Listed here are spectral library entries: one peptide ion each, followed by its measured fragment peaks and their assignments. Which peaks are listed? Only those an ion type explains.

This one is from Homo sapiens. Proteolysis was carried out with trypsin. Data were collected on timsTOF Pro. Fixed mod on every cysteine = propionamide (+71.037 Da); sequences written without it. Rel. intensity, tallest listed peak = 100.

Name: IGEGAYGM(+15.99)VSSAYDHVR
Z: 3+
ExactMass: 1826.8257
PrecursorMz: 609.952
mz_values: [368.128, 410.206, 526.279, 591.277, 630.295, 689.332, 700.815, 760.373, 764.844, 777.319, 847.399, 849.365, 934.434, 1033.514, 1237.556]
intensity_values: [11, 10, 16, 28, 12, 22, 29, 54, 36, 15, 35, 11, 100, 44, 11]
annotation: ["YGM(+15.99) internal", "b5-H2O", "y4", "b6", "b7-H2O", "y5", "y12++", "y6", "y14++", "b8-H2O", "y7", "y16-NH3++", "y8", "y9", "y11"]
P(correct): 99%

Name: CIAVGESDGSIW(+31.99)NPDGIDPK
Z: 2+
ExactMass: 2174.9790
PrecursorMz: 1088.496
mz_values: [244.167, 288.139, 359.180, 430.251, 458.245, 626.309, 644.310, 741.380, 846.372, 855.422, 944.927, 990.417, 1056.467, 1073.484, 1079.491, 1085.511, 1273.615, 1303.562, 1321.570, 1330.626, 1435.600, 1532.679, 1533.686]
intensity_values: [43, 17, 100, 20, 15, 12, 47, 79, 5, 100, 15, 19, 9, 6, 24, 5, 7, 8, 17, 16, 7, 6, 7]
annotation: ["y2", "b2", "b3", "a4", "b4", "y6-H2O", "b6", "y7", "b8", "y8", "y18++", "b10", "y9-NH3", "y9", "p-H2O++", "b11-H2O", "y11", "b12-H2O", "b12", "y12", "b13", "b14", "b14 M+1"]
P(correct): 90%